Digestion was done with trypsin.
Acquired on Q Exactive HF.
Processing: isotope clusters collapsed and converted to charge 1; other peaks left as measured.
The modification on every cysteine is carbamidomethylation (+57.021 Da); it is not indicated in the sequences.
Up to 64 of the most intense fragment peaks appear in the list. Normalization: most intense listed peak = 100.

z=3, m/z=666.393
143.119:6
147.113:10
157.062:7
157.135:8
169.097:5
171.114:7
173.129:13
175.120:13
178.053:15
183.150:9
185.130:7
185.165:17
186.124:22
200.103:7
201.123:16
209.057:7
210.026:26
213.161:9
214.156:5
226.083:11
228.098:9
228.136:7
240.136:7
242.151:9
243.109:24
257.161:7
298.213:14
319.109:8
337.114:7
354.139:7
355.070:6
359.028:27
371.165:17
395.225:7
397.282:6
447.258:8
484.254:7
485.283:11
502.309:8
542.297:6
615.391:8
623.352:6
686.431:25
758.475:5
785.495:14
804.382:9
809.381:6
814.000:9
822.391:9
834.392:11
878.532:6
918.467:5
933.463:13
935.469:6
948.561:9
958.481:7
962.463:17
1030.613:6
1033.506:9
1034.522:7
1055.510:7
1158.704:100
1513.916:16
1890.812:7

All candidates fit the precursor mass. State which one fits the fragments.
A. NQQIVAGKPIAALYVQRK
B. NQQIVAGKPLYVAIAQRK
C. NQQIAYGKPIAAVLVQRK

B, that is, NQQIVAGKPLYVAIAQRK.

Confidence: confident
Ions assigned: 147.11 y(1), 502.31 y(4), 615.39 y(5), 686.43 y(6), 785.50 y(7), 948.56 y(8), 1158.70 y(10), 1513.92 y(14), 814.00 y(15)++, 243.11 b(2), 371.17 b(3), 484.25 b(4), 485.28 y(4)-NH3, 226.08 b(2)-NH3, 354.14 b(3)-NH3, 228.14 int(VAG), 257.16 int(AGK), 447.26 int(LYVA)